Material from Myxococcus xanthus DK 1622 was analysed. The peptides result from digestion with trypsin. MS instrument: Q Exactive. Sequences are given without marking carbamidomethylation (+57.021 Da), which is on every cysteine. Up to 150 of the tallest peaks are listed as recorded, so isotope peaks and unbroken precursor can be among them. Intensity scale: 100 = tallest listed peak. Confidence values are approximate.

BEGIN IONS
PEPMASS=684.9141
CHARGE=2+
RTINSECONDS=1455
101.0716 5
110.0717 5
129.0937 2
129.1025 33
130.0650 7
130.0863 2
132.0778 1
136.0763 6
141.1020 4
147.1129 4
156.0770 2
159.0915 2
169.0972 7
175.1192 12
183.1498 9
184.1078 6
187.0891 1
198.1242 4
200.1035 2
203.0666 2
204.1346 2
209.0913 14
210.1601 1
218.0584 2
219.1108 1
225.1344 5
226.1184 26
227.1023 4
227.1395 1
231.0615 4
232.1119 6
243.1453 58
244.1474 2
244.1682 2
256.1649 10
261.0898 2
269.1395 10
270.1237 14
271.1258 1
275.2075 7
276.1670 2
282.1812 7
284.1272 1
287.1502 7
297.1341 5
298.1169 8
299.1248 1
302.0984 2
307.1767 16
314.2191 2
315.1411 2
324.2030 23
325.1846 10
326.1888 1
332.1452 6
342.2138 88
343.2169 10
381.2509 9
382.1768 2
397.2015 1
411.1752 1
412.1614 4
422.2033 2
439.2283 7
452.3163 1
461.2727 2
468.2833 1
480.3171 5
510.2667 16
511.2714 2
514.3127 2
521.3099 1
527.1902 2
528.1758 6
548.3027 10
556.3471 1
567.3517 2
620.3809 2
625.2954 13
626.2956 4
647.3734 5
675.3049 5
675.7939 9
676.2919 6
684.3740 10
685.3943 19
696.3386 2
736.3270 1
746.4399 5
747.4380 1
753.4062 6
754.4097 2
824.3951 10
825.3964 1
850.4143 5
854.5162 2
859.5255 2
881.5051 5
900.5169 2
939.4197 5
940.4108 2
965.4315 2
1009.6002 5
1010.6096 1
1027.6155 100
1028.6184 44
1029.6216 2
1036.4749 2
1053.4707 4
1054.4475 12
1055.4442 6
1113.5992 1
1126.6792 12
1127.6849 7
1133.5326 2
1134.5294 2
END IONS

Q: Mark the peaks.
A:
1027.6155: y10
342.2138: b3
243.1453: b2
1028.6184: y10 iso1
129.1025: y1-H2O
226.1184: b2-NH3
324.2030: b3-H2O
1126.6792: y11
343.2169: b3 iso1
325.1846: b3-NH3
548.3027: y5
381.2509: int. VPAI
1127.6849: y11 iso1
169.0972: int. PA
282.1812: int. PAI
275.2075: y2
746.4399: y7
647.3734: y6
1009.6002: y10-H2O
225.1344: b2-H2O
480.3171: int. PAIVV
147.1129: y1
141.1020: int. PA-CO
859.5255: y8
130.0863: y1-NH3
1029.6216: y10 iso2
461.2727: y4
567.3517: int. PAIVVS
314.2191: a3
244.1474: b2 iso1
514.3127: y10²⁺
1010.6096: y10-H2O iso1
326.1888: b3-NH3 iso1
747.4380: y7 iso1

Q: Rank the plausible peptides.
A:
- NKVPAIVVSADKK	0.99

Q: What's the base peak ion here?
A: The signal at m/z 1027.6155 is annotated y10: the last 10 residues (PAIVVSADKK), charge 1+.

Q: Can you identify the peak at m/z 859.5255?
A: That peak, m/z 859.5255, is y8: the last 8 residues (IVVSADKK), charge 1+.

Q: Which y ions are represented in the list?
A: y1, y2, y4, y5, y6, y7, y8, y10 and y11.